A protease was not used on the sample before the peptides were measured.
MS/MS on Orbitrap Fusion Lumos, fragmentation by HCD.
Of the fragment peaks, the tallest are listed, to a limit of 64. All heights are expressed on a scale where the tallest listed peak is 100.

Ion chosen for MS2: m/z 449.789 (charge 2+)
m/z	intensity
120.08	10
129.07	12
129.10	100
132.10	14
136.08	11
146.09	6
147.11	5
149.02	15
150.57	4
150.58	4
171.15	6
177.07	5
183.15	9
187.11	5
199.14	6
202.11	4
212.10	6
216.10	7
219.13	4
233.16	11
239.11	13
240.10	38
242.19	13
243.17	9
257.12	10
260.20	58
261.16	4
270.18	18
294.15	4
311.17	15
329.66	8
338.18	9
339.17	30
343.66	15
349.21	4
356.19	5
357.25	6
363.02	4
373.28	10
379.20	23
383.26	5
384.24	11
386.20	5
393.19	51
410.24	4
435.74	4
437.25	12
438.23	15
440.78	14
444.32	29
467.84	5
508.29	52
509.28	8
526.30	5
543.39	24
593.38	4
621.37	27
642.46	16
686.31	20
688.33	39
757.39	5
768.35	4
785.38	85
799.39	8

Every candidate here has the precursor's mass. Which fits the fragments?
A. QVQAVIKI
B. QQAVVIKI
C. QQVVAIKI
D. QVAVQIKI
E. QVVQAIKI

C, QQVVAIKI.

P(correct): 0.99
Marked peaks:
y1: 132.10
int(VV-CO): 171.15
int(VV): 199.14
b2-H2O: 239.11
b2-NH3: 240.10
y2-H2O: 242.19
y2-NH3: 243.17
b2: 257.12
y2: 260.20
int(VVA): 270.18
b3-H2O: 338.18
b3-NH3: 339.17
b3: 356.19
y3: 373.28
int(VVAI): 383.26
b7++: 384.24
b4-H2O: 437.25
b4-NH3: 438.23
precursor-H2O++: 440.78
y4: 444.32
b5-H2O: 508.29
b5-NH3: 509.28
b5: 526.30
y5: 543.39
b6-H2O: 621.37
y6: 642.46